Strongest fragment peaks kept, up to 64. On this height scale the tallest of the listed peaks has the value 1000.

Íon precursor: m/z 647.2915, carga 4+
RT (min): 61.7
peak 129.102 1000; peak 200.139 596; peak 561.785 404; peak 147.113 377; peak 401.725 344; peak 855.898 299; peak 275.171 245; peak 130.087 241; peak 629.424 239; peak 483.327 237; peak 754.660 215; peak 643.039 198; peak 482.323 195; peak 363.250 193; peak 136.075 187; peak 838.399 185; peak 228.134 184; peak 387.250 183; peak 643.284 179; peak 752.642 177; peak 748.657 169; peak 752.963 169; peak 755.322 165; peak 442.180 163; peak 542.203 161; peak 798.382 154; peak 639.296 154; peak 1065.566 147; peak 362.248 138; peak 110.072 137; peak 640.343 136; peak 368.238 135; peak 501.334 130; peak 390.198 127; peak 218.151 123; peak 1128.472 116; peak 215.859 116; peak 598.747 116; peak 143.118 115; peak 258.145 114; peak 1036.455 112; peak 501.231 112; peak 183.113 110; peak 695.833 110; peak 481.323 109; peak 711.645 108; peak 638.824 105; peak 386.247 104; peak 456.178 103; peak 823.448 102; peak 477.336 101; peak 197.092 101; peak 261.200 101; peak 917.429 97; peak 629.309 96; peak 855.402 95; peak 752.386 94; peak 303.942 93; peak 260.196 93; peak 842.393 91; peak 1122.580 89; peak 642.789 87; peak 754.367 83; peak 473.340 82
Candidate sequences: {"VN[Ammonia-loss]KEC[Carbamidomethyl]C[Carbamidomethyl]HGDLLEC[Carbamidomethyl]ADDRAELAK": "70%"}
Precursor neutral mass: 2585.137 Da
Assigned peaks:
147.113 → y1
218.151 → y2
401.725 → y7^2+
639.296 → y11^2+
695.833 → y12^2+
752.386 → y13^2+
838.399 → y15^2+
711.645 → y18^3+
754.660 → y19^3+
197.092 → b2
456.178 → b7^2+
542.203 → b9^2+
598.747 → b10^2+
1128.472 → b19^2+
752.642 → b19^3+
129.102 → y1-H2O
130.087 → y1-NH3
200.139 → y2-H2O
642.789 → prec-H2O^4+
643.039 → prec-NH3^4+
110.072 → H immonium
643.284 → prec-NH3^4+ isotope

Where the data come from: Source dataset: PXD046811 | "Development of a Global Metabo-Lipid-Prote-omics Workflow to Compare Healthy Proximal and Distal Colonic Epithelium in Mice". organism=Mus musculus. Sample details: genotype: wild type; health: healthy. enzyme=trypsin. Peptides were fragmented with HCD and the spectra were recorded on Q Exactive HF-X.